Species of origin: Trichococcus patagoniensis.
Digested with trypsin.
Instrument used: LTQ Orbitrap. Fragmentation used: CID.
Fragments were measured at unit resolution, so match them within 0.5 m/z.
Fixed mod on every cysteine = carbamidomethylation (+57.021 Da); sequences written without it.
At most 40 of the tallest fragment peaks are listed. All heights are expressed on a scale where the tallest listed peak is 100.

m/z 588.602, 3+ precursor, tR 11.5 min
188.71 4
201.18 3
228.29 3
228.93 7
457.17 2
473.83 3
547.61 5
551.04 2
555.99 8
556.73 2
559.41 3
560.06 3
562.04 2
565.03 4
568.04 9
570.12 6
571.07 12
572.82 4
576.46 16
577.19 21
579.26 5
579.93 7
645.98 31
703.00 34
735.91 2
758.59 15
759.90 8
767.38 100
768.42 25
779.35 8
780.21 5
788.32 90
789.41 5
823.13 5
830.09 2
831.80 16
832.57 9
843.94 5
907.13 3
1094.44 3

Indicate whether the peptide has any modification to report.
No modifications to list.

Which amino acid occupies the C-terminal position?
It is serine (S).

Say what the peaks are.
1094.44 [y10+], 645.98 [y12++], 703.00 [y13++], 759.90 [y14++], 788.32 [y15++], 571.07 [b6+], 562.04 [b11++], 779.35 [y15-H2O++]

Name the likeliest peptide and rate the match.
STGNNPVYTTSGERGHS (90%)